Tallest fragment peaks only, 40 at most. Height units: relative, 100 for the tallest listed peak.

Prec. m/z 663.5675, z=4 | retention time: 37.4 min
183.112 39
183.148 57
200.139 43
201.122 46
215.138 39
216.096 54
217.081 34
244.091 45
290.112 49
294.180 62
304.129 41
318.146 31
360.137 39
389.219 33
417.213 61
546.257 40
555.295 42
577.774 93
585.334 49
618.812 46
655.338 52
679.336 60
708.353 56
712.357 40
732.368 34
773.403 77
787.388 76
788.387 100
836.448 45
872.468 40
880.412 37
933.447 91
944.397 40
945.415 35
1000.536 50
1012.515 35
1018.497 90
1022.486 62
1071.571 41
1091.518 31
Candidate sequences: {"GDTNEVGIYEHEDEVKKGDELFK": "90%"}
Modified residues: none
Theoretical neutral mass: 2650.2399 Da
Precursor mass error: +0.4 ppm
Explained intensity: 26%
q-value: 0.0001
Precursor neutral mass: 2650.241 Da
Residues whose order the peaks leave open: G1-E5, G7-I8, Y9-E10, H11-K16, G18-L21, F22-K23
Fragment matches:
183.112 39 ?
183.148 57 ?
200.139 43 ?
201.122 46 ?
215.138 39 ?
216.096 54 ?
217.081 34 ?
244.091 45 ?
290.112 49 ?
294.180 62 y2
304.129 41 ?
318.146 31 ?
360.137 39 ?
389.219 33 ?
417.213 61 ?
546.257 40 ?
555.295 42 ?
577.774 93 ?
585.334 49 ?
618.812 46 ?
655.338 52 ?
679.336 60 y17+++
708.353 56 y6
712.357 40 y18+++
732.368 34 ?
773.403 77 ?
787.388 76 y13++
788.387 100 ?
836.448 45 y7
872.468 40 ?
880.412 37 ?
933.447 91 y15++
944.397 40 ?
945.415 35 ?
1000.536 50 ?
1012.515 35 ?
1018.497 90 y17++
1022.486 62 ?
1071.571 41 ?
1091.518 31 ?

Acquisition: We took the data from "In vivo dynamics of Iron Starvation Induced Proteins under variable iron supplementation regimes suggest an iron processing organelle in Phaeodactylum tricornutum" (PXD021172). Taxon: Phaeodactylum tricornutum. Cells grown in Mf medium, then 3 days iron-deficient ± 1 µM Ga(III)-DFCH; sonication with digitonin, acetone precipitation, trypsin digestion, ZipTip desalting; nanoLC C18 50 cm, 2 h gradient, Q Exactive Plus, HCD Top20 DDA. Sample details: material: cells. Protein digestion was performed with trypsin. Recorded on Q Exactive Plus.